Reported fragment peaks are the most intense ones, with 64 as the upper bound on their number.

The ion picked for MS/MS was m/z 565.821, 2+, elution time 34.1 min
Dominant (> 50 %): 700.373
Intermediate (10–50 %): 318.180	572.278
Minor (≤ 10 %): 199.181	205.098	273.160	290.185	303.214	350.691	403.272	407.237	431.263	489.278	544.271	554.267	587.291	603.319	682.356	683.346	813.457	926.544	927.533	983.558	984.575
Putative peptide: FGLIPNADRK [0.99]
Calculated monoisotopic mass: 1129.6244 Da
Share of listed intensity explained: 90%
Explained peaks: 205.098 is b2; 290.185 is a3; 303.214 is y2; 318.180 is b3; 350.691 is y6++; 403.272 is a4; 407.237 is y7++; 431.263 is b4; 489.278 is y4; 554.267 is int(PNADR); 603.319 is y5; 682.356 is y6-H2O; 683.346 is y6-NH3; 700.373 is y6; 813.457 is y7; 926.544 is y8; 983.558 is y9

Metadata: Sample species: Phocaeicola dorei CL02T00C15. Experimental condition: strain: CL02T00C15; medium: SAB+ broth. Digestion was done with trypsin. Which instrument? timsTOF Pro.